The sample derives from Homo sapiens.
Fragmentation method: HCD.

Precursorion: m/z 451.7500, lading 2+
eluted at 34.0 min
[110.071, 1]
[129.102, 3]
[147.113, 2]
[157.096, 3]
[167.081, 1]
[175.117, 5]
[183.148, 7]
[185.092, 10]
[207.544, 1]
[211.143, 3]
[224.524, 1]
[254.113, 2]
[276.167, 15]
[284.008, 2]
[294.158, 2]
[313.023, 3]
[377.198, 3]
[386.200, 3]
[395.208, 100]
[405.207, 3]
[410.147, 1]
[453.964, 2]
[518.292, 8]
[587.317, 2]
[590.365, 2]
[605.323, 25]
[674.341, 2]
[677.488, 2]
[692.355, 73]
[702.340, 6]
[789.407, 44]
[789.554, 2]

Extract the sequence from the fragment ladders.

At charge 2+, a precursor m/z of 451.7500 gives a neutral mass of 901.485 Da.

The y ions, taken from the C-terminus, build up from water plus a proton (19.018):
y1 175.117: +156.099 = R
y2 276.167: +101.050 = T
y3 405.207: +129.040 = E
y4 518.292: +113.085 = L/I
y5 605.323: +87.031 = S
y6 692.355: +87.032 = S
y7 789.407: +97.052 = P
Remaining mass between the last y ion and MH+: 113.09 = L/I

The match is the peptide IPSSLETR. Its calculated mass is 901.487 Da. Caveat: nothing in these steps tells L from I.

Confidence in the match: 0.99
Fragment ions:
- internal PS-CO, 157.096
- internal PS-H2O, 167.081
- y1, 175.117
- a2, 183.148
- internal PS, 185.092
- b2, 211.143
- y2, 276.167
- y5-H2O(2+), 294.158
- y7-H2O(2+), 386.200
- y7(2+), 395.208
- y3, 405.207
- y4, 518.292
- y5-H2O, 587.317
- y5, 605.323
- y6-H2O, 674.341
- y6, 692.355
- y7, 789.407